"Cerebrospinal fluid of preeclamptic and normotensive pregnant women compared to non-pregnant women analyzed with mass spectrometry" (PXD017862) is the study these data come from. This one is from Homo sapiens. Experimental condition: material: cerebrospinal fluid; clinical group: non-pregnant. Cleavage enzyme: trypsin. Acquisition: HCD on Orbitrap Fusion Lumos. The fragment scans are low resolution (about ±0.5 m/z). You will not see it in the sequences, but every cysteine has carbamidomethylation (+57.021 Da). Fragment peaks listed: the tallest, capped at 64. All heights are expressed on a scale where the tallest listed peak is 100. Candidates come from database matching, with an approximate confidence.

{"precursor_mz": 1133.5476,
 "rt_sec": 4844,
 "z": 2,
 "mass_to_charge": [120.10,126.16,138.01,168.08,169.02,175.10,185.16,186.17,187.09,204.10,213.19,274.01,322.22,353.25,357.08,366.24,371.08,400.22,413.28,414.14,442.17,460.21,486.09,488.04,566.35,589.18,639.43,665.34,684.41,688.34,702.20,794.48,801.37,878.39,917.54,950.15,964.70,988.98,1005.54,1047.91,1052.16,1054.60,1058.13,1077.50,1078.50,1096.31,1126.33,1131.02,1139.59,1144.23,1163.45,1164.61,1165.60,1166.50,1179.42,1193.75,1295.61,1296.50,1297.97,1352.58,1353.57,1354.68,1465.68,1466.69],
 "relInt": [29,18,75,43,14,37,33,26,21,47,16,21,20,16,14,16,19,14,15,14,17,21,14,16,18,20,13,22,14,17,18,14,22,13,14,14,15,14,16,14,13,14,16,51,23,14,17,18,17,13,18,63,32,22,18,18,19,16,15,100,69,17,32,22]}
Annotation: {"imm(F)": 120.10, "y1": 175.10, "a2": 185.16, "b2": 213.19, "y2": 322.22, "y4": 566.35, "y5": 665.34, "y6": 794.48, "b8": 801.37, "y8": 1077.50, "y8 isotope": 1078.50, "y9": 1164.61, "y9 isotope": 1165.60, "y10": 1295.61, "y10 isotope": 1296.50, "y11": 1352.58, "y11 isotope": 1353.57, "y12": 1465.68, "y12 isotope": 1466.69}
Likeliest peptide: IVEGSDAEIGMSPWQ(+0.98)VMLFR
Assignment confidence: firm, 98%
Other candidates: -
Molecular formula: C101H156N24O31S2; Error: -0.1 ppm; Matched intensity: 43%; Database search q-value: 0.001; Protein match: Prothrombin (F2, P00734); Taxon: Homo sapiens; Observed mass: 2265.081 Da; Order not fixed by the main ion series: I1-V2, E3-E8, P13-W14, M17-L18